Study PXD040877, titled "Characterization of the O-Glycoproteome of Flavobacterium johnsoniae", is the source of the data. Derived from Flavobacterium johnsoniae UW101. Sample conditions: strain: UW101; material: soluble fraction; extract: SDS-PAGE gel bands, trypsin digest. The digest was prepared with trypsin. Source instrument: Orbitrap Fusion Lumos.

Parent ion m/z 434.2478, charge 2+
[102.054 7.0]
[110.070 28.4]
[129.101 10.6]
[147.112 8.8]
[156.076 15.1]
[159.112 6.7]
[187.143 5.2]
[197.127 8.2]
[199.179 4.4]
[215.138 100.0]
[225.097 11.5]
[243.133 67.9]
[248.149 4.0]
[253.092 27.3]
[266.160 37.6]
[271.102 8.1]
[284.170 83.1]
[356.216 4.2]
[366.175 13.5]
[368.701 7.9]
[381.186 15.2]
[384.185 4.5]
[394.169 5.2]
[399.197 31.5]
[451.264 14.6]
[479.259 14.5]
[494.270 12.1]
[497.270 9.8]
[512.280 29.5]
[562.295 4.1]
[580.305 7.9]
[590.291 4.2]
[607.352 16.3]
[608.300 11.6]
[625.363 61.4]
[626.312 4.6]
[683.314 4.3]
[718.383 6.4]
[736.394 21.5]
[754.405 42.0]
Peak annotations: 102.05 E immonium, 110.07 H immonium, 129.10 y1-H2O, 147.11 y1, 215.14 a2, 225.10 DH-CO internal, 243.13 b2, 253.09 DH internal, 266.16 y2-H2O, 284.17 y2, 356.22 b3, 366.18 IDH internal, 368.70 y6-H2O 2+, 381.19 y3-H2O, 399.20 y3, 479.26 IIDH internal, 494.27 y4-H2O, 512.28 y4, 607.35 y5-H2O, 625.36 y5, 736.39 y6-H2O, 754.41 y6
Top hit: IEIIDHK [high, 99%]
Modified residues: none; Precursor mass error: -5.9 ppm; Share of listed intensity explained: 83%; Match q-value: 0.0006; Residues the ladder does not order: none